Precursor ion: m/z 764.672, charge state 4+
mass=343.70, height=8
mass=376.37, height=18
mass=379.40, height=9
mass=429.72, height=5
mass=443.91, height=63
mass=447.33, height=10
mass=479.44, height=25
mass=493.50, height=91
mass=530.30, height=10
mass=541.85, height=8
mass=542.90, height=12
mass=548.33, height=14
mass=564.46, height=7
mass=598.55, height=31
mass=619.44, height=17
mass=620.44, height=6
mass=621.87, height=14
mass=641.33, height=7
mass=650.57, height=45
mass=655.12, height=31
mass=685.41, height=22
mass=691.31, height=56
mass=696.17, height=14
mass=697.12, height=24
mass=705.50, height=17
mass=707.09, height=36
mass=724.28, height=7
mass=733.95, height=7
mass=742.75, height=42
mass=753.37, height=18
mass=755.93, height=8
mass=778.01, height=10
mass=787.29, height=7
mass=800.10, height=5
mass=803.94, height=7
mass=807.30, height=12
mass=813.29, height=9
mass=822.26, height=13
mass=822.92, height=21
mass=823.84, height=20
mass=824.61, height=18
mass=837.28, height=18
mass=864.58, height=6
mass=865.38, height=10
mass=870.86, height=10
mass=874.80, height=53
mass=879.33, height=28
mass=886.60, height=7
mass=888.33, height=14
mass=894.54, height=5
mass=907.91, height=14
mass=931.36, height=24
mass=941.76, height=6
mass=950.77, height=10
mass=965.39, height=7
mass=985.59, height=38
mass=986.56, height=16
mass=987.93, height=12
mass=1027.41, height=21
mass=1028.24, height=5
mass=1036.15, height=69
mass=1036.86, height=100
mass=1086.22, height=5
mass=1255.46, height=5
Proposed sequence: [TMT6plex]-YHVGAEVPLLTYAIGDGNHSLATAK[TMT6plex] [99%]
PTMs: a TMT 6/10/11-plex tag on the N-terminus and a TMT 6/10/11-plex tag on K25 | Backbone bonds with an ion: 18 of 24 | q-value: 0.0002 | Protein: Bifunctional protein FolD (PAPYR_7243, A0ABQ8UHG2) | Species: Paratrimastix pyriformis | Observed mass: 3054.659 Da
What each peak is: b4++ at 343.70, y1+ at 376.37, b5++ at 379.40, b6++ at 443.91, y2+ at 447.33, b7++ at 493.50, b2+ at 530.30, b8++ at 541.85, y3+ at 548.33, y9++ at 564.46, b9++ at 598.55, y4+ at 619.44, y4+ isotope at 620.44, y10++ at 621.87, y11++ at 650.57, b10++ at 655.12, y18+++ at 691.31, b11++ at 705.50, y12++ at 707.09, y19+++ at 724.28, y13++ at 742.75, b12-H2O++ at 778.01, b12++ at 787.29, b21+++ or b13-H2O++ at 813.29, b13++ at 822.92, y15++ at 874.80, b14++ at 879.33, b6+ at 886.60, b15++ at 907.91, y16++ at 931.36, b16++ at 965.39, b7+ at 985.59, b7+ isotope at 986.56, y17++ at 987.93, y18++ at 1036.15

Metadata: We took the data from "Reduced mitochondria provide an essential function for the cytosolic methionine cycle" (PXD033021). The sample originates from Paratrimastix pyriformis. Sample details: material: cells; tmt channels: differential centrifugation subcellular fractions (LOPIT). The proteins had been digested by trypsin. The measurements used Orbitrap Fusion as the mass spectrometer and CID for fragmentation. MS2 resolution: low (0.5 m/z tolerance).